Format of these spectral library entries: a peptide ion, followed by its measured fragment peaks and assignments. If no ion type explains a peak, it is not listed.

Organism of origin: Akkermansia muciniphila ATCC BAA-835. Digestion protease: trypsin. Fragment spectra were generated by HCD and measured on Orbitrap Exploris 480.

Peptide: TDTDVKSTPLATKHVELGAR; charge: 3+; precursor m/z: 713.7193
(110.072, 13)[immonium H] (175.119, 76)[y1] (217.082, 40)[b2] (230.151, 14)[TK internal] (391.218, 75)[y7++] (415.147, 12)[b4-H2O] (416.262, 14)[y4] (433.158, 56)[b4] (455.269, 10)[y8++] (505.791, 21)[y9++]
(532.226, 15)[b5] (545.306, 38)[y5] (641.694, 60)[y18+++] (644.375, 62)[y6] (646.373, 46)[y12++] (680.041, 13)[y19+++] (707.714, 36)[parent-H2O+++] (739.383, 14)[b14-H2O++] (739.887, 18)[b14-NH3++] (740.417, 73)[y14++]
(781.433, 100)[y7] (795.467, 11)[y15-H2O++] (804.466, 81)[y15++] (848.396, 11)[b8] (853.999, 37)[y16++] (909.527, 16)[y8] (962.041, 21)[y18++] (1010.575, 18)[y9]
Confidence: 99%

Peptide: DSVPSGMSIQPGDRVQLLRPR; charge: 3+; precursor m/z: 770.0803
(157.096, 3)[PS-CO internal] (175.071, 3)[a2] (185.057, 2)[b2-H2O] (185.092, 5)[PS internal] (203.066, 13)[b2] (224.103, 2)[PSG-H2O internal] (242.114, 4)[PSG internal] (272.171, 2)[y2] (274.140, 2)[a3] (284.124, 20)[b3-H2O]
(302.135, 2)[b3] (373.154, 3)[PSGM internal] (460.185, 2)[PSGMS internal] (519.339, 8)[y8++] (644.884, 3)[y11-H2O++] (645.381, 3)[y11-NH3++] (653.889, 17)[y11++] (669.703, 100)[y18+++] (702.726, 5)[y19+++] (708.910, 2)[y12-H2O++]
(709.412, 3)[y12-NH3++] (717.918, 8)[y12++] (774.462, 5)[y13++] (808.972, 3)[y14-H2O++] (809.469, 5)[y14-NH3++] (817.977, 14)[y14++] (874.985, 2)[y15-NH3++] (883.499, 5)[y15++] (903.003, 3)[y16-H2O++] (903.501, 5)[y16-NH3++]
(912.009, 14)[y16++] (946.517, 6)[y17-H2O++] (947.016, 9)[y17-NH3++] (955.523, 21)[y17++] (995.046, 25)[y18-H2O++] (995.543, 36)[y18-NH3++] (1004.051, 86)[y18++] (1037.676, 2)[y8]
Confidence: 99%

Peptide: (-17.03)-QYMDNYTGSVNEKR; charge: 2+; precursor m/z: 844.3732
(104.055, 21)[immonium M] (136.075, 5)[immonium Y] (175.119, 17)[y1] (230.077, 5)[DN internal] (247.110, 4)[a2] (250.119, 5)[NY-CO internal] (278.114, 3)[NY internal] (303.214, 15)[y2] (361.117, 15)[MDN internal] (406.143, 25)[b3]
(432.258, 6)[y3] (445.738, 5)[y8++] (521.170, 14)[b4] (527.269, 7)[y9++] (529.274, 3)[y4-NH3] (546.300, 18)[y4] (575.286, 3)[y10-H2O++] (575.779, 4)[y10-NH3++] (584.292, 21)[y10++] (607.217, 5)[a5]
(617.196, 2)[b5-H2O] (633.293, 4)[y11-NH3++] (635.213, 17)[b5] (641.805, 12)[y11++] (645.369, 11)[y5] (698.324, 2)[y12-H2O++] (698.814, 3)[y12-NH3++] (707.327, 7)[y12++] (732.401, 15)[y6] (772.396, 5)[y7-NH3]
(789.422, 73)[y7] (798.276, 31)[b6] (835.369, 12)[parent-H2O++] (835.862, 23)[parent-NH3++] (872.466, 4)[y8-H2O] (873.446, 6)[y8-NH3] (882.298, 7)[b7-NH3] (890.470, 100)[y8] (1035.517, 3)[y9-H2O] (1053.533, 34)[y9]
(1150.557, 4)[y10-NH3] (1167.576, 12)[y10] (1265.579, 5)[y11-NH3] (1282.604, 11)[y11]
Confidence: 99%

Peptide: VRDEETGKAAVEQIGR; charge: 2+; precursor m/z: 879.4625
(112.087, 3)[immonium R-NH3] (175.119, 10)[y1] (232.141, 4)[y2] (239.151, 12)[b2-NH3] (256.178, 7)[b2] (345.219, 3)[y3] (371.202, 14)[b3] (473.285, 17)[y4] (500.249, 12)[b4] (602.323, 5)[y5]
(629.288, 15)[b5] (763.900, 3)[b14++] (764.396, 3)[b14++ 13C] (772.433, 5)[y7] (787.357, 2)[b7] (843.469, 8)[y8] (870.468, 25)[parent-H2O++] (870.951, 100)[parent-NH3++] (915.448, 4)[b8] (971.546, 3)[y9]
(1028.589, 7)[y10] (1129.630, 13)[y11] (1258.674, 7)[y12] (1259.671, 8)[y12 13C] (1285.632, 9)[b12] (1387.736, 11)[y13] (1485.747, 3)[y14-NH3] (1502.732, 10)[y14] (1583.822, 4)[b15]
Confidence: 99%

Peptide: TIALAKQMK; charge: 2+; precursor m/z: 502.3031
(101.071, 5)[immonium Q] (129.102, 22)[y1-H2O] (130.086, 5)[y1-NH3] (147.113, 9)[y1] (157.133, 6)[IA-CO internal] (185.128, 3)[IA internal] (187.144, 100)[a2] (200.139, 5)[AK internal] (215.139, 27)[b2] (278.153, 2)[y2]
(286.177, 14)[b3] (359.717, 4)[y6++] (384.260, 3)[ALAK internal] (388.203, 5)[y3-H2O] (389.188, 3)[y3-NH3] (395.237, 22)[y7++] (406.213, 14)[y3] (451.777, 6)[y8++] (534.307, 10)[y4] (605.344, 23)[y5]
(718.428, 21)[y6] (789.465, 84)[y7]
Confidence: 99%